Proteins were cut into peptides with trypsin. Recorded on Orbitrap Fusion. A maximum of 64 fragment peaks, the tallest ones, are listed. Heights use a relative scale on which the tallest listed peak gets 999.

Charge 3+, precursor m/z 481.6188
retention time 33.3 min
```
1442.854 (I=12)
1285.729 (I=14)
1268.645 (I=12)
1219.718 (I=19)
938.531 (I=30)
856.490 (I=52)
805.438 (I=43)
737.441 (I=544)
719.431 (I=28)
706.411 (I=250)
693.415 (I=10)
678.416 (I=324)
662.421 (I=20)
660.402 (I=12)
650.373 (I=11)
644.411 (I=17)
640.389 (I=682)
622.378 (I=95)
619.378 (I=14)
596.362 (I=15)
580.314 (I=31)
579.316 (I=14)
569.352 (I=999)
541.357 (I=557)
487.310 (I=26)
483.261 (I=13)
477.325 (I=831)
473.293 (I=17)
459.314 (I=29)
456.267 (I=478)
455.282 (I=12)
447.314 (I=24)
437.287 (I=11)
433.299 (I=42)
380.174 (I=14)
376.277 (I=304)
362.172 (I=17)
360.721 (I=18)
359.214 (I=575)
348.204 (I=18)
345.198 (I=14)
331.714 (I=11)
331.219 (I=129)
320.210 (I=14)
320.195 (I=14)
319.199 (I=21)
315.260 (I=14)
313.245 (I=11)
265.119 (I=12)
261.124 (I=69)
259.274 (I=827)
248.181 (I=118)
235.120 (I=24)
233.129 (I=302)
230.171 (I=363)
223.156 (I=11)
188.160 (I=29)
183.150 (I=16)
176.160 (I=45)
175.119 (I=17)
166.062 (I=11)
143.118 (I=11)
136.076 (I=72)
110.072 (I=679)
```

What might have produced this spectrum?
(+229.16)-EPLHPYTK(+229.16)
Certainty: very high

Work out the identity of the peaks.
| m/z | ion |
|---|---|
| 110.072 | imm. H |
| 136.076 | imm. Y |
| 230.171 | whole tag |
| 233.129 | int(PY-CO) |
| 235.120 | int(HP) |
| 261.124 | int(PY) |
| 265.119 | int(YT) |
| 331.219 | a(1) |
| 348.204 | int(PLH) |
| 359.214 | b(1) |
| 362.172 | int(PYT) |
| 376.277 | y(1) |
| 456.267 | b(2) |
| 459.314 | y(2)-H2O |
| 477.325 | y(2) |
| 541.357 | a(3) |
| 569.352 | b(3) |
| 622.378 | y(3)-H2O |
| 640.389 | y(3) |
| 678.416 | a(4) |
| 706.411 | b(4) |
| 719.431 | y(4)-H2O |
| 737.441 | y(4) |
| 856.490 | y(5)-H2O |
| 1442.854 | precursor |